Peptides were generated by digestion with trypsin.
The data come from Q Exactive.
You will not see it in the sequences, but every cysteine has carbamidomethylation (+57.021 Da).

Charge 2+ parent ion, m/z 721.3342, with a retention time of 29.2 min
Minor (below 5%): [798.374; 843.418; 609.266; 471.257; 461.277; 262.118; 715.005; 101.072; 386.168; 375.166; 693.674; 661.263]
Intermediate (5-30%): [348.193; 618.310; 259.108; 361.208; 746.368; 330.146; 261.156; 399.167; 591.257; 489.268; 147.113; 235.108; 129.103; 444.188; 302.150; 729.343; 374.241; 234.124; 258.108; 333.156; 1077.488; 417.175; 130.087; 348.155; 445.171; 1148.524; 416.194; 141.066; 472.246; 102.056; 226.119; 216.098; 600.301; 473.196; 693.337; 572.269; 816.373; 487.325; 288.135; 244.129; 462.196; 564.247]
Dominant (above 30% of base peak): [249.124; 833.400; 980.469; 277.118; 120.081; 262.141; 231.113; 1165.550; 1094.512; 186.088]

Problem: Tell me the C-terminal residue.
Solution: That is lysine (K).

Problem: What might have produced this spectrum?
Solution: {"EFANFSQEQVDK": "99%"}

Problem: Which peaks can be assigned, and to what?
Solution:
- Imm-Q, 101.072
- a(1), 102.056
- Imm-F, 120.081
- y(1)-18, 129.103
- y(1)-17, 130.087
- y(1), 147.113
- internal AN, 186.088
- internal SQ, 216.098
- internal NF-28, 234.124
- internal FS, 235.108
- y(2)-18, 244.129
- a(2), 249.124
- internal QE, 258.108
- b(2)-18, 259.108
- internal NF, 262.118
- y(2), 262.141
- b(2), 277.118
- b(3)-18, 330.146
- internal FAN, 333.156
- b(3), 348.155
- y(3), 361.208
- internal QEQ, 386.168
- b(4)-18, 444.188
- b(4)-17, 445.171
- b(4), 462.196
- y(4)-18, 471.257
- internal SQEQ, 473.196
- y(4), 489.268
- b(5)-18, 591.257
- y(5)-18, 600.301
- b(5), 609.266
- y(5), 618.310
- y(6)-17, 729.343
- y(6), 746.368
- y(7)-17, 816.373
- y(7), 833.400
- y(8), 980.469
- y(9)-17, 1077.488
- y(9), 1094.512
- y(10)-17, 1148.524
- y(10), 1165.550

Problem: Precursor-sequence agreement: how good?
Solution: That is an error of +1.2 ppm, since the calculated m/z is 721.3333.